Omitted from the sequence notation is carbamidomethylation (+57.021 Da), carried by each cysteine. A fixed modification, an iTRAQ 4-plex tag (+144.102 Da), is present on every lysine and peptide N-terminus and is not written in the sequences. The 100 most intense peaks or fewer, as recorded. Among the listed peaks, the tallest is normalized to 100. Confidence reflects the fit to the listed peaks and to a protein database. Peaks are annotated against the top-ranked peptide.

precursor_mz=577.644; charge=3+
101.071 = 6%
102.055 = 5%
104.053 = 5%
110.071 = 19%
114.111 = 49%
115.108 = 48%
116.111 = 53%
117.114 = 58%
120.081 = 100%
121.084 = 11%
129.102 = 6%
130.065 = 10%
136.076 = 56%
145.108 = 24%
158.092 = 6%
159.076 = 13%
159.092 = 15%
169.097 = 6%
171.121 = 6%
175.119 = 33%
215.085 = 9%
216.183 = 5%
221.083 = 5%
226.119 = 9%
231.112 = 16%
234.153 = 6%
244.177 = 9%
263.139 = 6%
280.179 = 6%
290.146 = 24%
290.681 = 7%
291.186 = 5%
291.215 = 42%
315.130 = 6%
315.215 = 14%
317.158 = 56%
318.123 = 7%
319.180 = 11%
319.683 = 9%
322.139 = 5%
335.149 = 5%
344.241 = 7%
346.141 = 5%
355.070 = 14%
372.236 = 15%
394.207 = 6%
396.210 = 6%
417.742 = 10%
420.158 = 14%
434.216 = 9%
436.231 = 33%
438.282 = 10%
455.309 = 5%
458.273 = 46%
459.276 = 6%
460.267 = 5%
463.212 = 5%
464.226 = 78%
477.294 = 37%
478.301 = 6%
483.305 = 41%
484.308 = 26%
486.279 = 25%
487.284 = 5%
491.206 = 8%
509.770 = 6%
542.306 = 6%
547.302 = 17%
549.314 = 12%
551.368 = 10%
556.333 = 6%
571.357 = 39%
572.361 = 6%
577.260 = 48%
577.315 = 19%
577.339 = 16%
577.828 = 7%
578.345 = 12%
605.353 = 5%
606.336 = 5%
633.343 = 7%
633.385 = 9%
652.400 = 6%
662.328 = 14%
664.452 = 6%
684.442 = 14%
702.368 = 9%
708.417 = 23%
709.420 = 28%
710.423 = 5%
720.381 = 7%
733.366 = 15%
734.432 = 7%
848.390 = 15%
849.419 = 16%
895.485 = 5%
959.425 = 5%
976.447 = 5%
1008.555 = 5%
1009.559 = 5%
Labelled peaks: y1 +R (175.119), y2 +C (335.149), y3 +V (434.216), y4 +I (547.302), y5 +D (662.328), y6 +A (733.366), y7 +D (848.390), y8 +Q (976.447), b1 +V (244.177), b3 +VD (458.273), b4 +L (571.357), b5 +L (684.442), y1-NH3 (158.092), y2-NH3 (318.123), y8-NH3 (959.425), a1 (216.183), immonium Q (101.071), cleaved tag (145.108), reporter ion (114.111), reporter ion (115.108), reporter ion (116.111), reporter ion (117.114), b3 13C (459.276), b4 13C (572.361)
Leading candidate: VVDLLAQDADIVCR
ID confidence: very strong
Elemental formula: C71[13C]3H127N20[15N]O24S
Monoisotopic mass: 1729.9155 Da
Explained intensity: 30%
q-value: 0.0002
Organism: Mus musculus
Neutral mass: 1729.910 Da
Stretches of unproven order: V2-D3

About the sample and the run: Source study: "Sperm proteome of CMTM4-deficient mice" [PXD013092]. Organism of origin: Mus musculus. The sample: material: sperm; itraq mix: Cmtm4 knockout and wild type. The digesting enzyme was trypsin. Spectra were acquired on Q Exactive.